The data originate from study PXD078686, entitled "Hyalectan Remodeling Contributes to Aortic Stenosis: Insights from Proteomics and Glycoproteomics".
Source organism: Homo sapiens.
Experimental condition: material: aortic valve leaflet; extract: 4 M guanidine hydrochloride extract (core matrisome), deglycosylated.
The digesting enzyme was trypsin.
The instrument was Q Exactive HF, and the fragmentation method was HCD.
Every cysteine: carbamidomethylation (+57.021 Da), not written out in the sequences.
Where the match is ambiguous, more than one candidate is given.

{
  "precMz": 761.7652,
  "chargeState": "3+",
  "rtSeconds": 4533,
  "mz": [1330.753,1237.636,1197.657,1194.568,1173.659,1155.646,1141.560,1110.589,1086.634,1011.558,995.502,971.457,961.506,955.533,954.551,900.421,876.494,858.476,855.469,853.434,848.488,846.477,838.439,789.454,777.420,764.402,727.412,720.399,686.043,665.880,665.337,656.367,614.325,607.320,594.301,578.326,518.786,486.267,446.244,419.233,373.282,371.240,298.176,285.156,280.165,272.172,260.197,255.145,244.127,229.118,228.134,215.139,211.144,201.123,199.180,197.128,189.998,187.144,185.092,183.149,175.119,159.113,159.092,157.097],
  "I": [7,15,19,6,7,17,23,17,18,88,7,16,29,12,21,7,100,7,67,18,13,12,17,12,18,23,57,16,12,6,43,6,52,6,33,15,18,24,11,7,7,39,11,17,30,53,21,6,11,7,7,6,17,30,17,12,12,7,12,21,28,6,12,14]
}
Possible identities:
  SPSVVHLGVPLSVGVQLQDVPR (confidence 99%)
Modified residues: none
Chemical formula: C102H171N29O30
Theoretical neutral mass: 2282.2747 Da
Matched intensity: 66%
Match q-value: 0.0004
Observed mass: 2282.274 Da
Explained peaks: 157.097: a2 | 175.119: y1 | 183.149: internal PL-CO | 185.092: b2 | 197.128: internal VP | 201.123: internal LS | 211.144: internal PL | 228.134: internal VQ | 244.127: a3 | 255.145: y2-NH3 | 272.172: y2 | 280.165: internal PLS-H2O | 285.156: internal GVQ | 298.176: internal PLS | 371.240: y3 | 419.233: y7-H2O^2+ | 486.267: y4 | 578.326: b12-H2O^2+ | 607.320: b6 | 614.325: y5 | 720.399: b7 | 727.412: y6 | 777.420: b8 | 838.439: y7-NH3 | 855.469: y7 | 858.476: b9-H2O | 876.494: b9 | 955.533: b10-H2O | 1011.558: y9 | 1086.634: b11 | 1155.646: b12-H2O | 1173.659: b12 | 1197.657: y11